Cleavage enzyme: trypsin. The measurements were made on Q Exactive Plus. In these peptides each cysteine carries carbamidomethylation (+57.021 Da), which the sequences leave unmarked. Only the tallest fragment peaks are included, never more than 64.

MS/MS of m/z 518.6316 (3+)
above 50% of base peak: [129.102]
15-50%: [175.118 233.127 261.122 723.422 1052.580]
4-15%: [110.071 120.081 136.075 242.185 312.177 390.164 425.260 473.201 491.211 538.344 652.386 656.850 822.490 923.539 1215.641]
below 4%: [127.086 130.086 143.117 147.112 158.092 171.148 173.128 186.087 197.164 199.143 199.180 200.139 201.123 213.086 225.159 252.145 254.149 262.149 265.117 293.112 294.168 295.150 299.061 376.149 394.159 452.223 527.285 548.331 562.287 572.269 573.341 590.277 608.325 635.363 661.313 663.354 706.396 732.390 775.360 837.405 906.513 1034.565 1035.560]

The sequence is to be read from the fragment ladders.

Precursor m/z 518.6316 at 3+ works out to 1552.873 Da neutral mass.

We read the y series from the C-terminus, starting from water plus a proton (19.018):
y1 175.118: +156.100 = R
y2 312.177: +137.059 = H
y3 425.260: +113.083 = L/I
y4 538.344: +113.084 = L/I
y5 652.386: +114.042 = N
y6 723.422: +71.036 = A
y7 822.490: +99.068 = V
y8 923.539: +101.049 = T
y9 1052.580: +129.041 = E
y10 1215.641: +163.061 = Y
Delta mass, final y ion to intact peptide (MH+): 338.24 = a stretch of undetermined residues

b series (read from the N-terminus; start 1.007, a proton):
b2 242.185: +241.178 = a gap that fits K + L/I (order open)
b 732.390: +490.205 = a stretch of undetermined residues

From b 242.185, y 1215.641 and the neutral mass: 97.06 = P

What the steps support is [241.178 Da]PYETVANLLHR; they leave the rest open. I and L are not distinguished.

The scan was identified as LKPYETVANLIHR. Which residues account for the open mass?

The gap of 241.178 is LK, calculated 241.179.
The peptide's calculated mass is 1552.873 Da.

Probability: 0.98
Fragment annotation: 175.118 [y(1)] | 312.177 [y(2)] | 425.260 [y(3)] | 538.344 [y(4)] | 652.386 [y(5)] | 723.422 [y(6)] | 822.490 [y(7)] | 923.539 [y(8)] | 1052.580 [y(9)] | 1215.641 [y(10)] | 608.325 [y(10)(2+)] | 656.850 [y(11)(2+)] | 242.185 [b(2)] | 732.390 [b(6)] | 158.092 [y(1)-17] | 294.168 [y(2)-18] | 295.150 [y(2)-17] | 635.363 [y(5)-17] | 706.396 [y(6)-17] | 906.513 [y(8)-17] | 1034.565 [y(9)-18] | 1035.560 [y(9)-17] | 225.159 [b(2)-17] | 173.128 [int TV-28] | 186.087 [int AN] | 201.123 [int TV] | 233.127 [int PY-28] | 261.122 [int PY] | 265.117 [int YE-28] | 293.112 [int YE] | 376.149 [int YET-18] | 390.164 [int PYE] | 394.159 [int YET] | 491.211 [int PYET] | 590.277 [int PYETV] | 661.313 [int PYETVA] | 110.071 [H immonium] | 136.075 [Y immonium]